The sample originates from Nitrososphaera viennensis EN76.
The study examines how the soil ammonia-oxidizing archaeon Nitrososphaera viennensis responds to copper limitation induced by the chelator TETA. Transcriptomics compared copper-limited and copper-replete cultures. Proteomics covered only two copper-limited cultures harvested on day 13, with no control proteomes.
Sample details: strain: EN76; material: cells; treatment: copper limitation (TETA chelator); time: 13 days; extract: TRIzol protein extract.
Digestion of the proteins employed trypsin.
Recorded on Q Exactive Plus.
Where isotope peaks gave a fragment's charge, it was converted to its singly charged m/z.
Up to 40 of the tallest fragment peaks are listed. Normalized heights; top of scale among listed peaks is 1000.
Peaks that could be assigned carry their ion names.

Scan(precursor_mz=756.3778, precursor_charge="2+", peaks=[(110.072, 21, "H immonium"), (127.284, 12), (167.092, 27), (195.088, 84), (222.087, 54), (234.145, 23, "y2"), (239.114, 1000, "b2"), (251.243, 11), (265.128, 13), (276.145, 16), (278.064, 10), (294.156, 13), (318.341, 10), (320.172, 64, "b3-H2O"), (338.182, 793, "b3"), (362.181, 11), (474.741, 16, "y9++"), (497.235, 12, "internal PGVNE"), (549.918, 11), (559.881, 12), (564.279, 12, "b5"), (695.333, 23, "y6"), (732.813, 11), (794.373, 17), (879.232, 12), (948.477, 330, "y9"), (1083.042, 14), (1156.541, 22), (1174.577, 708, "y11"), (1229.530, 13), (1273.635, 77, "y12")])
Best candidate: THVPEPGVNEAFSK
Reliability: 90%
Molecular formula: C67H102N18O22; Calculated mass: 1510.7416 Da; Precursor error: -0.4 ppm; Explained intensity: 89%; Bonds covered: 5 of 13; Neutral mass: 1510.741 Da; Order not fixed by the main ion series: T1-H2, P4-E5, P6-V8, N9-F12, S13-K14